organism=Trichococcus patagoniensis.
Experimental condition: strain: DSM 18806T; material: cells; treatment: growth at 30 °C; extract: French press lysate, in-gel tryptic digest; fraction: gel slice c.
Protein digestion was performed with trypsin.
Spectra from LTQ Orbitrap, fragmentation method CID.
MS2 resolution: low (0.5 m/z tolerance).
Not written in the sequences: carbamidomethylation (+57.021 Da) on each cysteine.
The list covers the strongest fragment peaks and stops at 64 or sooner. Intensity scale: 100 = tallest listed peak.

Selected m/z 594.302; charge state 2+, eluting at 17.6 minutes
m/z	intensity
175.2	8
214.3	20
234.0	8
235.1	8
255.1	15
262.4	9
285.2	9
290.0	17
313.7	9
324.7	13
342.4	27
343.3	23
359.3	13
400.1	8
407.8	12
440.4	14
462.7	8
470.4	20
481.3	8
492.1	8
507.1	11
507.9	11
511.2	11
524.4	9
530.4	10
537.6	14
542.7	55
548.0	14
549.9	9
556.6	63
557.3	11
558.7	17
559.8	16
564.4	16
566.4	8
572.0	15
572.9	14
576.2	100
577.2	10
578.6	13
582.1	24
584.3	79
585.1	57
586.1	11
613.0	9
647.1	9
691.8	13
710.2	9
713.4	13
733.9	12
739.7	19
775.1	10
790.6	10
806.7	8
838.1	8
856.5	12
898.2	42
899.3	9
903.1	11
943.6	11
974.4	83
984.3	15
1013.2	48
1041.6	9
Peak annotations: y3 +DVG (290.0), y8 (775.1), y10 +AK (974.4), b3 +NVA (285.2), b9 (898.2), b10 +D (1013.2), b11^2 +V (556.6), b7-H2O (710.2), b9+i (899.3)
Assignment: NVAKEEGGIDVG
Probability correct: 0.99
Modifications: none | Molecular formula: C49H82N14O20 | Calculated monoisotopic mass: 1186.5830 Da | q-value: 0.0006 | From protein: Energy-coupling factor transporter ATP-binding protein EcfA2 (C8U37_1142, A0A2T5IHF2) | Residues: 292-303 | Taxon: Trichococcus patagoniensis | Measured neutral mass: 1186.589 Da | Stretches of unproven order: N1-V2, E5-I9